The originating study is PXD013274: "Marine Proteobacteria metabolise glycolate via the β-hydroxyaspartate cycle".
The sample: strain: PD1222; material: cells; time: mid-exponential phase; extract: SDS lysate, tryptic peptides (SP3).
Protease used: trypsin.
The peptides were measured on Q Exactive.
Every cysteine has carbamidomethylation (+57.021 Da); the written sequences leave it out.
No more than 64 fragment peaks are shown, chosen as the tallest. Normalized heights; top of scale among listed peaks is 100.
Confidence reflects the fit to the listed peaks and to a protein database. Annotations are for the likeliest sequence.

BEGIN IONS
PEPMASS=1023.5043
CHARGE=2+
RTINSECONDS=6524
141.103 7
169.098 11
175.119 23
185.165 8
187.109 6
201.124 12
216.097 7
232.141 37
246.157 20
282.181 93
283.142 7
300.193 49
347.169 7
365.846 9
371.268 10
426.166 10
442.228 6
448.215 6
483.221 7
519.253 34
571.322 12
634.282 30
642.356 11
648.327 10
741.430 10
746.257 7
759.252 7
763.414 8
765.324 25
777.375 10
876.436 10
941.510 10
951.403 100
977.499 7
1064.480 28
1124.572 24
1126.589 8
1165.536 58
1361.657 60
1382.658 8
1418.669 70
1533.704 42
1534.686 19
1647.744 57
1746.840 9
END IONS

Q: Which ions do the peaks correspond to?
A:
y2: 246.157
y5: 519.253
y6: 634.282
y7: 765.324
y8: 951.403
y9: 1064.480
y10: 1165.536
y12: 1361.657
y13: 1418.669
y14: 1533.704
y15: 1647.744
b2: 187.109
b3: 300.193
b2-H2O: 169.098
b3-H2O: 282.181
internal SL: 201.124
internal LVND: 442.228

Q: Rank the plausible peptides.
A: VSLVNDGPVTIWMDSADRA
Estimated confidence: 99%
Alternative assignments: -

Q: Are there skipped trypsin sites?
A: Missed cleavages: 1; C-terminal to R18.

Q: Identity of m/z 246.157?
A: mz=246.157; ion=y2; description=the last 2 residues (RA), charge 1+

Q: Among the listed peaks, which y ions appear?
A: y2, y5, y6, y7, y8, y9, y10, y12, y13, y14 and y15.